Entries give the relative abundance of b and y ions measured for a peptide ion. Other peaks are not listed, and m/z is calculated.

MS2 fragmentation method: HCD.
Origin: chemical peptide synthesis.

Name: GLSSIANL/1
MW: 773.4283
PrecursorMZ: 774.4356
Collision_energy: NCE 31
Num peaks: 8
171.1128 94 b2
246.1448 59 y2
258.1448 56 b3
317.1819 53 y3
345.1768 65 b4
430.2660 100 y4
458.2609 41 b5
529.2980 29 b6

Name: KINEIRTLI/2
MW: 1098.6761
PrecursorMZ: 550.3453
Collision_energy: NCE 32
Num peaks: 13
132.1019 2 y1
242.1863 5 b2
377.7321 2 b6++
428.2560 2 b7++
484.7980 6 b8++
502.3347 5 y4
615.4188 18 y5
744.4614 13 y6
754.4570 1 b6
855.5047 1 b7
858.5043 100 y7
968.5887 1 b8
971.5884 51 y8

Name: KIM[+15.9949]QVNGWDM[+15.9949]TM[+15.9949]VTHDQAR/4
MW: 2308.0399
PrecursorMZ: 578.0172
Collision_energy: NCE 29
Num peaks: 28
175.1190 34 y1
195.1145 3 b3++
242.1863 8 b2
313.6539 5 y5++
364.1777 8 y6++
365.6995 5 b6++
374.2146 18 y3
389.2217 13 b3
394.2102 10 b7++
407.8499 7 y10+++
413.7119 5 y7++
487.2296 23 y8++
489.2416 16 y4
508.2186 10 y12+++
517.2803 23 b4
527.2258 8 y13+++
537.7535 39 y9++
611.2712 44 y10++
616.3487 30 b5
626.3005 16 y5
668.7847 100 y11++
727.3482 34 y6
730.3916 16 b6
761.8243 11 y12++
787.4131 26 b7
790.3350 15 y13++
826.4166 13 y7
847.3565 7 y14++

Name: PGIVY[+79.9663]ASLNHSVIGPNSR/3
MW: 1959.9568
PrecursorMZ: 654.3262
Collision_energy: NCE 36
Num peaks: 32
155.0815 94 b2
175.1190 14 y1
237.1270 1 y4++
262.1510 4 y2
268.1656 53 b3
367.2340 12 b4
376.1939 1 y3
473.2467 21 y4
483.7594 13 y9++
530.2681 97 y5
540.7809 5 y10++
566.7630 11 b10++
597.3229 2 y11++
610.2637 28 b5
640.8389 9 y12++
643.3522 95 y6
676.3575 12 y13++
681.3008 11 b6
742.4206 62 y7
768.3328 8 b7
797.8723 19 y14++
829.4526 100 y8
847.4065 22 y15++
881.4169 4 b8
903.9485 4 y16++
932.4593 8 y17++
966.5115 28 y9
995.4598 18 b9
1080.5544 22 y10
1193.6385 7 y11
1280.6705 11 y12
1351.7076 5 y13

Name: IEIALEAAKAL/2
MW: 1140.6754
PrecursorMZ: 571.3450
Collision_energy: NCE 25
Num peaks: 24
132.1019 10 y1
203.1390 17 y2
243.1339 100 b2
331.2340 12 y3
356.2180 26 b3
358.2211 3 y7++
402.2711 11 y4
427.2551 30 b4
450.2816 15 y9++
470.2791 5 b9++
473.3082 20 y5
505.7977 13 b10++
514.8030 1 y10++
540.3392 10 b5
602.3508 38 y6
669.3818 8 b6
715.4349 40 y7
740.4189 7 b7
786.4720 53 y8
811.4560 16 b8
899.5560 66 y9
939.5510 6 b9
1010.5881 15 b10
1028.5986 13 y10

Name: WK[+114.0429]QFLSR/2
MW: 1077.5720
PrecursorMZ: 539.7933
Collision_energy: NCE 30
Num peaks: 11
175.1190 9 y1
262.1510 13 y2
375.2350 11 y3
429.2245 11 b2
446.7536 8 y6++
522.3035 25 y4
557.2831 5 b3
650.3621 100 y5
704.3514 2 b4
817.4355 2 b5
892.4999 24 y6